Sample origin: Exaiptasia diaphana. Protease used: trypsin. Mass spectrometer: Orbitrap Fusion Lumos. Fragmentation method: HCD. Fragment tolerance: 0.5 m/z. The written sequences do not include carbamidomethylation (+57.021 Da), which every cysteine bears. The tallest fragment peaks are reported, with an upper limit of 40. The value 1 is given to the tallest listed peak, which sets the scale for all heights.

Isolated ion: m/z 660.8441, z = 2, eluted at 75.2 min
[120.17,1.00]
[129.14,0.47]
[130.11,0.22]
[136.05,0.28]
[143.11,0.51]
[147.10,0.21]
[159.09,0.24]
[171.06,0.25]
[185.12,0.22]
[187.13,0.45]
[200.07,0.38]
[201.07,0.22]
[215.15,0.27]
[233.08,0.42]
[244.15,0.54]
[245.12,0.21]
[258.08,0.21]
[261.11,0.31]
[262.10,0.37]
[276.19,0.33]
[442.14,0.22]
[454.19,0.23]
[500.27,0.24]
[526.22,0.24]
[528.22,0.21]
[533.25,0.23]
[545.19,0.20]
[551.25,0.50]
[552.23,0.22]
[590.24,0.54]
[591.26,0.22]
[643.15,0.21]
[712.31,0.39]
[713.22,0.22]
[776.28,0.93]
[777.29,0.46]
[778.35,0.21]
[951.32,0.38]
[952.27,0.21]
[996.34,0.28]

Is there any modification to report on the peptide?
Yes. Present: oxidation on M9.

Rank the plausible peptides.
GLFNIWGAM[+15.9949]APK (very strong, 99%)

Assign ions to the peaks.
imm. F: 120.17
y1-H2O: 129.14
a2: 143.11
y1: 147.10
imm. W: 159.09
b2: 171.06
y2: 244.15
b5-NH3: 528.22
y5: 533.25
b5: 545.19
y6: 590.24
y6 13C: 591.26
y7: 776.28
y7 13C: 777.29

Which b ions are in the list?
b2 and b5.

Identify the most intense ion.
It is imm. F at m/z 120.17: the immonium ion of phenylalanine.

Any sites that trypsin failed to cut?
Zero.

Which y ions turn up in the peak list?
y1, y2, y5, y6 and y7.